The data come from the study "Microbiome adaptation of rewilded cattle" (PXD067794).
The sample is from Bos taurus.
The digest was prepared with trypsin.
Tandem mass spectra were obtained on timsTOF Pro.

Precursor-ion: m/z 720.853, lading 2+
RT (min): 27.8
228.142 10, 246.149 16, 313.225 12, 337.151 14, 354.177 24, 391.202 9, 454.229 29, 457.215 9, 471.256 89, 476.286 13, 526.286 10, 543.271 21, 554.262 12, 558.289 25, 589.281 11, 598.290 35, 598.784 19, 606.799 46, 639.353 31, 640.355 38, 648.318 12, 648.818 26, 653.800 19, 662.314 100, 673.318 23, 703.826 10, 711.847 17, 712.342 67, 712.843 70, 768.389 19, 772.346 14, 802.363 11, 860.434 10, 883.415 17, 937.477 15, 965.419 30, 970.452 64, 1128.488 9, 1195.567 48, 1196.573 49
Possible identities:
- IKAYYEDSPQQV (confidence 99%)
PTMs: none
Molecular formula: C65H97N15O22
Monoisotopic mass: 1439.6933 Da
Protein: Complement C3 (C3, Q2UVX4)
Position in protein: 205-216
Observed mass: 1439.691 Da
Assigned peaks: 246.149 -> y2, 471.256 -> y4, 558.289 -> y5, 673.318 -> y6, 802.363 -> y7, 965.419 -> y8, 1128.488 -> y9, 313.225 -> b3, 476.286 -> b4, 639.353 -> b5, 768.389 -> b6, 883.415 -> b7, 970.452 -> b8, 1195.567 -> b10, 598.290 -> b10++, 662.314 -> b11++, 454.229 -> y4-NH3, 589.281 -> b10-H2O++, 653.800 -> b11-NH3++, 711.847 -> precursor-H2O++, 712.342 -> precursor-NH3++, 354.177 -> int PQQ, 712.843 -> precursor-NH3++ iso1, 1196.573 -> b10 iso1